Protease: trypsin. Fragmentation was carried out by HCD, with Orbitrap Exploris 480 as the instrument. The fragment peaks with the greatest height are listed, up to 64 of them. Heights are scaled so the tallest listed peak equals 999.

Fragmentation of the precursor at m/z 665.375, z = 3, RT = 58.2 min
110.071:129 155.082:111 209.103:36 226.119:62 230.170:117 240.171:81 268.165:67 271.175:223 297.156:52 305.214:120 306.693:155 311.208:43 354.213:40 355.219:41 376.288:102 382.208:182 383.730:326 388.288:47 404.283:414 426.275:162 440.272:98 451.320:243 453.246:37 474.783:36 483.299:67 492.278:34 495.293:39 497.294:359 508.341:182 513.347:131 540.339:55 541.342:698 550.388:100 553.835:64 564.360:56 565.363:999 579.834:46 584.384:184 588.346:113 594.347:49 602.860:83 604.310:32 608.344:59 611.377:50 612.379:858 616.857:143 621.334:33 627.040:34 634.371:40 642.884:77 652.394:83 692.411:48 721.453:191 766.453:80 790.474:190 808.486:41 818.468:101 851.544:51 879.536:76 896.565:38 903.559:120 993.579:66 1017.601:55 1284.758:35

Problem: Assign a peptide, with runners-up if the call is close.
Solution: [TMTpro]-VHAPGLNLS[Phospho]GVGGK[TMTpro]
How sure: 99%

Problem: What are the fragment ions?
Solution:
* 451.320 = y_1
* 508.341 = y_2
* 565.363 = y_3
* 721.453 = y_5
* 404.283 = b_1
* 541.342 = b_2
* 271.175 = b_2²⁺
* 612.379 = b_3
* 306.693 = b_3²⁺
* 355.219 = b_4²⁺
* 766.453 = b_5
* 383.730 = b_5²⁺
* 879.536 = b_6
* 440.272 = b_6²⁺
* 993.579 = b_7
* 497.294 = b_7²⁺
* 553.835 = b_8²⁺
* 790.474 = y_6-H3PO4
* 903.559 = y_7-H3PO4
* 1017.601 = y_8-H3PO4
* 1284.758 = y_11-H3PO4
* 642.884 = y_11-H3PO4²⁺
* 588.346 = b_9-H3PO4²⁺
* 616.857 = b_10-H3PO4²⁺
* 376.288 = a_1
* 513.347 = a_2
* 584.384 = a_3
* 851.544 = a_6
* 155.082 = int PG
* 209.103 = int HA
* 226.119 = int APG
* 268.165 = int PGL
* 382.208 = int PGLN
* 495.293 = int PGLNL
* 110.071 = Imm-H
* 305.214 = intact tag

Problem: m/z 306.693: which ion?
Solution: It is b_3²⁺ at m/z 306.693: the first 3 residues (VHA), charge 2+.

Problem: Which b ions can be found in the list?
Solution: b1, b2, b3, b4, b5, b6, b7 and b8.

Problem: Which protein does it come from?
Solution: Neuroblast differentiation-associated protein AHNAK (AHNAK, Q09666), residues 5324 to 5337.

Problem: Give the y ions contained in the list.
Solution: y1, y2, y3 and y5.